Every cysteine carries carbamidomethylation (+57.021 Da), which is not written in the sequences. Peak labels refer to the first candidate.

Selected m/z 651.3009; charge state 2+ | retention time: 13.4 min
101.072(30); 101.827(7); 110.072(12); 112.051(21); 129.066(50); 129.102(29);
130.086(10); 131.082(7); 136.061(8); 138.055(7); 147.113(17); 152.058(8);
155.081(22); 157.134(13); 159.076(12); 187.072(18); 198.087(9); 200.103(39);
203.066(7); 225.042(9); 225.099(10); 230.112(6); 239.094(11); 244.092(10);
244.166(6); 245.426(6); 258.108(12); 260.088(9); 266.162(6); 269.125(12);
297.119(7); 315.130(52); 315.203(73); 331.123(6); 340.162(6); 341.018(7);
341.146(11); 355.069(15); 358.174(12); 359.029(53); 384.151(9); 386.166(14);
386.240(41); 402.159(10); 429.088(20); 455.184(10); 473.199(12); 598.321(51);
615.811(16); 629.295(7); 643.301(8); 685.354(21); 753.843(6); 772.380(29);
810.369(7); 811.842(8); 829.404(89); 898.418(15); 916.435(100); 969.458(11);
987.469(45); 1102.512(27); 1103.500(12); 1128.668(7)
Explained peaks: [(147.11, "y1+"), (315.20, "y3+"), (386.24, "y4+"), (598.32, "y6+"), (685.35, "y7+"), (772.38, "y8+"), (829.40, "y9+"), (916.44, "y10+"), (987.47, "y11+"), (129.07, "b2+"), (200.10, "b3+"), (315.13, "b4+"), (386.17, "b5+"), (473.20, "b6+"), (129.10, "y1-H2O+"), (130.09, "y1-NH3+"), (898.42, "y10-H2O+"), (969.46, "y11-H2O+"), (297.12, "b4-H2O+"), (455.18, "b6-H2O+"), (101.07, "a2+"), (358.17, "a5+"), (131.08, "int AS-CO"), (159.08, "int AS"), (187.07, "int AN(+0.98)"), (258.11, "int AAN(+0.98)"), (331.12, "int N(+0.98)ASG")]
First choice: GAAN(+0.98)ASGSSPDAPAK
How sure: firm
Elemental formula: C52H84N16O23; Matched intensity: 66%; From protein: Triple functional domain protein (TRIO, O75962); Protein's organism: Homo sapiens; Order not shown by the fragments: G1-A2, P10-D11, P13-A14

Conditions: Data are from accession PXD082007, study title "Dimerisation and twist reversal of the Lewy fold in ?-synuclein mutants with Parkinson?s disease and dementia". The analysed material came from Homo sapiens. Conditions of this sample: material: brain; extract: sarkosyl-insoluble fraction; clinical group: Parkinson's disease; method: label-free LC-MS/MS, Q Exactive Plus. Digestion was done with trypsin. Frag. method: HCD.